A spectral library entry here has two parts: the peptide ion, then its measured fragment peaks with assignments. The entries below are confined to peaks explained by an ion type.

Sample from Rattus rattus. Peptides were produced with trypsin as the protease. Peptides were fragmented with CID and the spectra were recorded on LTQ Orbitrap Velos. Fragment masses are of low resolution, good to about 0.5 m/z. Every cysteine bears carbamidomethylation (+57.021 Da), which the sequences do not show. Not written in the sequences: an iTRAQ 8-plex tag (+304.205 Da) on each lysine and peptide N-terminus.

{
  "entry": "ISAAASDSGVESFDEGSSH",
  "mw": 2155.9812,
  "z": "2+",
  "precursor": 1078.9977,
  "peak_list": [
  {"mz": 387.23, "intensity": 833, "ion": "y4"},
  {"mz": 390.33, "intensity": 271, "ion": "a1"},
  {"mz": 418.35, "intensity": 505, "ion": "b1"},
  {"mz": 516.28, "intensity": 175, "ion": "y5"},
  {"mz": 631.30, "intensity": 151, "ion": "y6"},
  {"mz": 647.45, "intensity": 270, "ion": "b4"},
  {"mz": 718.44, "intensity": 427, "ion": "b5"},
  {"mz": 865.44, "intensity": 330, "ion": "y8"},
  {"mz": 920.63, "intensity": 1000, "ion": "b7"},
  {"mz": 921.63, "intensity": 264, "ion": "b7 M+1"},
  {"mz": 976.37, "intensity": 160, "ion": "y9-H2O"},
  {"mz": 994.48, "intensity": 286, "ion": "y9"},
  {"mz": 995.61, "intensity": 189, "ion": "y9 M+1"},
  {"mz": 1007.62, "intensity": 156, "ion": "b8"},
  {"mz": 1150.59, "intensity": 233, "ion": "y11"},
  {"mz": 1163.71, "intensity": 353, "ion": "b10"},
  {"mz": 1164.72, "intensity": 227, "ion": "b10 M+1"},
  {"mz": 1237.56, "intensity": 693, "ion": "y12"},
  {"mz": 1238.50, "intensity": 556, "ion": "y12 M+1"},
  {"mz": 1292.73, "intensity": 482, "ion": "b11"},
  {"mz": 1293.75, "intensity": 313, "ion": "b11 M+1"},
  {"mz": 1439.66, "intensity": 348, "ion": "y14"},
  {"mz": 1510.78, "intensity": 233, "ion": "y15"},
  {"mz": 1581.69, "intensity": 151, "ion": "y16"},
  {"mz": 1582.74, "intensity": 167, "ion": "y16 M+1"},
  {"mz": 1641.91, "intensity": 414, "ion": "b14"},
  {"mz": 1642.98, "intensity": 274, "ion": "b14 M+1"},
  {"mz": 1739.86, "intensity": 573, "ion": "y18"},
  {"mz": 1740.78, "intensity": 284, "ion": "y18 M+1"},
  {"mz": 1771.00, "intensity": 294, "ion": "b15"},
  {"mz": 1772.07, "intensity": 253, "ion": "b15 M+1"}
]
}
Estimated confidence: 99%

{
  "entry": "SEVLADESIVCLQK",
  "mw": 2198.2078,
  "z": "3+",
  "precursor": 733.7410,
  "peak_list": [
  {"mz": 451.42, "intensity": 643, "ion": "y1"},
  {"mz": 476.40, "intensity": 130, "ion": "y5(2+)"},
  {"mz": 559.47, "intensity": 301, "ion": "b8-H2O(2+)"},
  {"mz": 561.43, "intensity": 128, "ion": "y2-H2O"},
  {"mz": 562.39, "intensity": 407, "ion": "y2-NH3"},
  {"mz": 579.36, "intensity": 526, "ion": "y2"},
  {"mz": 580.46, "intensity": 108, "ion": "y2 M+1"},
  {"mz": 616.07, "intensity": 1000, "ion": "b9-H2O(2+)"},
  {"mz": 620.42, "intensity": 337, "ion": "b3"},
  {"mz": 625.05, "intensity": 244, "ion": "b9(2+)"},
  {"mz": 674.70, "intensity": 444, "ion": "b10(2+)"},
  {"mz": 692.55, "intensity": 412, "ion": "y3"},
  {"mz": 804.58, "intensity": 224, "ion": "b5"},
  {"mz": 852.56, "intensity": 633, "ion": "y4"},
  {"mz": 853.57, "intensity": 220, "ion": "y4 M+1"},
  {"mz": 951.65, "intensity": 384, "ion": "y5"},
  {"mz": 952.63, "intensity": 149, "ion": "y5 M+1"},
  {"mz": 1048.59, "intensity": 153, "ion": "b7"},
  {"mz": 1117.60, "intensity": 401, "ion": "b8-H2O"},
  {"mz": 1118.58, "intensity": 159, "ion": "b8-H2O M+1"},
  {"mz": 1135.63, "intensity": 141, "ion": "b8"},
  {"mz": 1248.65, "intensity": 263, "ion": "b9"},
  {"mz": 1249.68, "intensity": 136, "ion": "b9 M+1"},
  {"mz": 1347.74, "intensity": 174, "ion": "b10"},
  {"mz": 1348.72, "intensity": 125, "ion": "b10 M+1"}
]
}
Estimated confidence: 99%

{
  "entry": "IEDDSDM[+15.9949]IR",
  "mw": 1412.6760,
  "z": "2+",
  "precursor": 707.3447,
  "peak_list": [
  {"mz": 418.40, "intensity": 820, "ion": "b1"},
  {"mz": 419.37, "intensity": 325, "ion": "b1 M+1"},
  {"mz": 435.33, "intensity": 298, "ion": "y3"},
  {"mz": 529.39, "intensity": 265, "ion": "b2-H2O"},
  {"mz": 547.42, "intensity": 480, "ion": "b2"},
  {"mz": 637.43, "intensity": 1000, "ion": "y5"},
  {"mz": 662.62, "intensity": 480, "ion": "b3"},
  {"mz": 752.40, "intensity": 244, "ion": "y6"},
  {"mz": 777.51, "intensity": 627, "ion": "b4"},
  {"mz": 778.56, "intensity": 233, "ion": "b4 M+1"},
  {"mz": 979.63, "intensity": 662, "ion": "b6"},
  {"mz": 996.52, "intensity": 424, "ion": "y8"},
  {"mz": 997.70, "intensity": 304, "ion": "y8 M+1"}
]
}
Estimated confidence: 99%

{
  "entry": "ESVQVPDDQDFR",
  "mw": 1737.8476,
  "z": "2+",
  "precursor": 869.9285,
  "peak_list": [
  {"mz": 305.26, "intensity": 263, "ion": "y2-NH3"},
  {"mz": 322.29, "intensity": 1000, "ion": "y2"},
  {"mz": 434.39, "intensity": 226, "ion": "b1"},
  {"mz": 503.23, "intensity": 77, "ion": "b2-H2O"},
  {"mz": 521.34, "intensity": 97, "ion": "b2"},
  {"mz": 565.33, "intensity": 232, "ion": "y4"},
  {"mz": 602.39, "intensity": 153, "ion": "b3-H2O"},
  {"mz": 620.35, "intensity": 172, "ion": "b3"},
  {"mz": 680.36, "intensity": 611, "ion": "y5"},
  {"mz": 681.39, "intensity": 133, "ion": "y5 M+1"},
  {"mz": 720.51, "intensity": 75, "ion": "a4"},
  {"mz": 748.51, "intensity": 986, "ion": "b4"},
  {"mz": 749.52, "intensity": 184, "ion": "b4 M+1"},
  {"mz": 819.65, "intensity": 225, "ion": "a5"},
  {"mz": 829.53, "intensity": 94, "ion": "b5-H2O"},
  {"mz": 892.47, "intensity": 713, "ion": "y7"},
  {"mz": 893.51, "intensity": 277, "ion": "y7 M+1"},
  {"mz": 991.60, "intensity": 257, "ion": "y8"},
  {"mz": 992.50, "intensity": 88, "ion": "y8 M+1"},
  {"mz": 1059.52, "intensity": 252, "ion": "b7"},
  {"mz": 1060.65, "intensity": 114, "ion": "b7 M+1"},
  {"mz": 1102.60, "intensity": 158, "ion": "y9-NH3"},
  {"mz": 1119.66, "intensity": 84, "ion": "y9"},
  {"mz": 1174.71, "intensity": 162, "ion": "b8"},
  {"mz": 1175.68, "intensity": 76, "ion": "b8 M+1"},
  {"mz": 1305.68, "intensity": 161, "ion": "y11"},
  {"mz": 1306.71, "intensity": 138, "ion": "y11 M+1"},
  {"mz": 1417.73, "intensity": 340, "ion": "b10"},
  {"mz": 1418.81, "intensity": 201, "ion": "b10 M+1"}
]
}
Estimated confidence: 99%